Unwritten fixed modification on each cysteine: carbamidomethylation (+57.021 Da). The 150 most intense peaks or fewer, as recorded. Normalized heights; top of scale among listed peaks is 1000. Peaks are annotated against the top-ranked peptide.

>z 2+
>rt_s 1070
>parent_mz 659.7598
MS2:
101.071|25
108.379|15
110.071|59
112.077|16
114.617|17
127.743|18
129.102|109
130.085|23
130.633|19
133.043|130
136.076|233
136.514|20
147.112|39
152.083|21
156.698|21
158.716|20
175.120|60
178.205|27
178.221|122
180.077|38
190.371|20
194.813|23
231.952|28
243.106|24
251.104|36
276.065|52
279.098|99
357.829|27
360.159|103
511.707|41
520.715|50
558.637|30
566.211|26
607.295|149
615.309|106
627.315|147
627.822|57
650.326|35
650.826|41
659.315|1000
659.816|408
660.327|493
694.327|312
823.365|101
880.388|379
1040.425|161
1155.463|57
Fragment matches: 175.120 [y1 +R]; 607.295 [y5]; 694.327 [y6 +S]; 823.365 [y7 +E]; 880.388 [y8 +G]; 1040.425 [y9 +C]; 520.715 [y9^2]; 1155.463 [y10 +D]; 279.098 [b2 +YD]; 511.707 [y9-H2O^2]; 251.104 [a2]; 276.065 [internal DC]; 133.043 [imm. C(cam)]; 136.076 [imm. Y]
Peptide: YDCGESGNNFR - 0.99
Modifications: only the fixed ones; Matched intensity: 37%; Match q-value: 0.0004; Measured neutral mass: 1317.505 Da

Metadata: Recorded for this sample: run type: standard; material: synthetic tryptic peptide pool. Mass spectrometer Orbitrap Fusion ETD, fragmentation HCD. These are synthetic peptides, not a digest.